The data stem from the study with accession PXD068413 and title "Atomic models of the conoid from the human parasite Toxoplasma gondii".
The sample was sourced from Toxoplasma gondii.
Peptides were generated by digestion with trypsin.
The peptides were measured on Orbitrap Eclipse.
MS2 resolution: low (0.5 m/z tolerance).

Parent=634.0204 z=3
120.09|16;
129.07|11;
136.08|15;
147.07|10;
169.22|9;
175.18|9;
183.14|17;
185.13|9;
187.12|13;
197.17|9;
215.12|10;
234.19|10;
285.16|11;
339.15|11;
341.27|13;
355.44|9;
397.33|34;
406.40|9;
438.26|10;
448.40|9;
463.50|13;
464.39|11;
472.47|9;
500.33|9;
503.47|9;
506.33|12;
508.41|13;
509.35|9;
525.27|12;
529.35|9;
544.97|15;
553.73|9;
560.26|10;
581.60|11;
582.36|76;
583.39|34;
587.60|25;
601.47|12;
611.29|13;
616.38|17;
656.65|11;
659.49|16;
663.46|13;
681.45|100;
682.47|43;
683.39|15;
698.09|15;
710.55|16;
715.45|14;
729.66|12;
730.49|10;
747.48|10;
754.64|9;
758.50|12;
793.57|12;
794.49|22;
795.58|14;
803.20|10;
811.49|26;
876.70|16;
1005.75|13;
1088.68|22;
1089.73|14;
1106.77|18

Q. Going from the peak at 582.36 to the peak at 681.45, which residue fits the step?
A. A gap of 99.09 fits valine (V), residue mass 99.07.

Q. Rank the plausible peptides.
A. [Gln->pyro-Glu]-QIAPIKLEETIVGQYSK (0.98)

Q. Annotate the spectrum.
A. 681.45 [y6] | 582.36 [y5] | 682.47 [y6 isotope] | 583.39 [y5 isotope] | 397.33 [y3] | 1088.68 [b10-H2O] | 794.49 [y7] | 1106.77 [b10] | 876.70 [b8] | 698.09 [y12++] | 544.97 [b10-H2O++] | 136.08 [immonium Y] | 795.58 [y7 isotope] | 1089.73 [b10-H2O isotope] | 663.46 [y6-H2O] | 341.27 [y6++] | 1005.75 [b9] | 525.27 [y4] | 601.47 [b11-H2O++] | 506.33 [b5] | 234.19 [y2] | 147.07 [y1] | 803.20 [y14++] | 747.48 [b7] | 197.17 [a2 or b4++] | 503.47 [b9++ or y13+++] | 754.64 [y13++] | 448.40 [y8++]

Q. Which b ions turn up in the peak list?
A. b5, b7, b8, b9 and b10.

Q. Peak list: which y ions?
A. y1, y2, y3, y4, y5, y6, y7, y8, y12, y13 and y14.

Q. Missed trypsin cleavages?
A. 1 found, after K6.